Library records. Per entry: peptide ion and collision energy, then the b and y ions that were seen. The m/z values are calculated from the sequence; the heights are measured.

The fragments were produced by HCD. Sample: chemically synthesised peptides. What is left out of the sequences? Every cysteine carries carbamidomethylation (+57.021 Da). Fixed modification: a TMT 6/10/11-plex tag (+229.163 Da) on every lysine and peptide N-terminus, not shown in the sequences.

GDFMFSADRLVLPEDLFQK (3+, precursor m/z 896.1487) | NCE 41
287.192|11% <b1>
376.276|79% <y1>
402.219|100% <b2>
504.334|49% <y2>
549.287|45% <b3>
628.800|34% <b9++>
651.403|36% <y3>
680.328|66% <b4>
685.342|14% <b10++>
734.876|18% <b11++>
764.487|42% <y4>
791.418|10% <b12++>
793.977|20% <y11++>
827.396|35% <b5>
879.514|14% <y5>
904.466|6% <b14++>
914.428|20% <b6>
961.980|48% <b15++>
985.465|12% <b7>
1008.556|5% <y6>
1100.492|26% <b8>
1105.609|37% <y7>
1218.693|6% <y8>
1317.762|4% <y9>

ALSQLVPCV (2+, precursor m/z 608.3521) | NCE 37
278.117|56% <y2>
301.207|10% <b1>
375.170|92% <y3>
414.291|14% <b2>
501.323|14% <b3>
629.382|89% <b4>
742.466|100% <b5>
841.534|33% <b6>

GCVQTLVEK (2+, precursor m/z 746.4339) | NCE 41
287.192|32% <b1>
376.276|98% <y1>
447.222|100% <b2>
505.318|70% <y2>
546.291|57% <b3>
604.387|56% <y3>
674.349|91% <b4>
717.471|36% <y4>
775.397|92% <b5>
818.518|40% <y5>
888.481|74% <b6>
946.577|21% <y6>
987.549|41% <b7>
1045.646|11% <y7>
1116.592|23% <b8>
1205.676|4% <y8>

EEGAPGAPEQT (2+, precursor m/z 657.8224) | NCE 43
120.066|9% <y1>
248.124|14% <y2>
359.213|28% <b1>
377.167|1% <y3>
474.219|10% <y4>
488.255|31% <b2>
545.277|67% <b3>
616.314|100% <b4>
699.331|1% <y7>
713.367|9% <b5>
770.388|62% <b6>
841.425|24% <b7>
1067.521|1% <b9>

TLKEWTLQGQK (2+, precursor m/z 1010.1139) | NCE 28
331.218|31% <b1>
376.276|97% <y1>
444.302|29% <b2>
504.334|31% <y2>
561.356|97% <y3>
665.910|9% <b7++>
689.414|59% <y4>
729.940|19% <b8++>
758.450|12% <b9++>
788.467|26% <y9++>
801.560|74% <b3>
802.498|52% <y5>
822.480|17% <b10++>
845.009|38% <y10++>
903.546|54% <y6>
930.602|100% <b4>
1089.625|73% <y7>
1116.682|46% <b5>
1217.729|56% <b6>
1218.668|65% <y8>
1330.813|43% <b7>
1458.872|61% <b8>
1515.894|17% <b9>
1575.926|21% <y9>
1643.952|29% <b10>
1689.010|11% <y10>

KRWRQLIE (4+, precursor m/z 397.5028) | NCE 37
148.060|71% <y1>
248.515|9% <b2+++>
261.145|11% <y2>
294.218|13% <b1++>
310.541|2% <b3+++>
362.575|100% <b4+++>
372.268|4% <b2++>
405.261|69% <b5+++>
442.956|49% <b6+++>
465.308|18% <b3++>
480.650|7% <b7+++>
543.358|9% <b4++>
607.388|7% <b5++>
663.930|4% <b6++>
844.468|7% <y6>

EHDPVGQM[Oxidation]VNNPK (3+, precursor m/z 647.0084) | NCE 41
237.168|5% <y2++>
248.639|4% <b2++>
306.153|30% <b3++>
354.679|26% <b4++>
359.213|10% <b1>
376.276|24% <y1>
404.214|19% <b5++>
432.724|10% <b6++>
473.328|88% <y2>
496.272|13% <b2>
496.754|29% <b7++>
570.271|9% <b8++>
587.371|12% <y3>
611.299|100% <b3>
701.414|17% <y4>
708.351|10% <b4>
800.483|8% <y5>
807.420|14% <b5>
864.441|15% <b6>
992.500|9% <b7>